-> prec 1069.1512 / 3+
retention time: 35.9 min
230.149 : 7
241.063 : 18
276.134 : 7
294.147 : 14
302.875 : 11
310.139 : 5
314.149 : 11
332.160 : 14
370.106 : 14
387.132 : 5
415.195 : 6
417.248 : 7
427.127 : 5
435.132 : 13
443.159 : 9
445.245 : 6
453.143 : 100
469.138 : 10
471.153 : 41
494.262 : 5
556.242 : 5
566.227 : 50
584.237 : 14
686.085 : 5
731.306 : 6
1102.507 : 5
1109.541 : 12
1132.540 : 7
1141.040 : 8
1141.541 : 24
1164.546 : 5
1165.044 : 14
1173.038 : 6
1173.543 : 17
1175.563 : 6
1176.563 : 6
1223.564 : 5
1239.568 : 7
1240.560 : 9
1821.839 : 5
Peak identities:
| m/z | ion |
|---|---|
| 294.147 | y2 +M(ox)K |
| 494.262 | y4 +SI |
| 1102.507 | y9 |
| 1239.568 | y10 +H |
| 1165.044 | y21++ |
| 387.132 | b3 +C(cam)PE |
| 230.149 | y2-CH4SO |
| 1175.563 | y10-CH4SO |
| 1176.563 | y10-CH4SO 13C |
Best candidate: C(cam)PETLFQ(deam)PSFIGMESAGIHETTYNSIM(ox)K
P(correct): 20%
Competing matches: C(cam)PETLFQPSFIGMESAGIHETTYNSIM(ox)K picked at isotope +1, 10%
The extra dalton could be deamidation or an isotope peak.
Observed mass: 3204.432 Da

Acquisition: The specimen is from Mus musculus. Recorded for this sample: genotype: wild type; treatment: anti-MCCA antibody pull-down. Digestion enzyme: trypsin. Mass spectrometer: Q Exactive. Fragmentation method: HCD.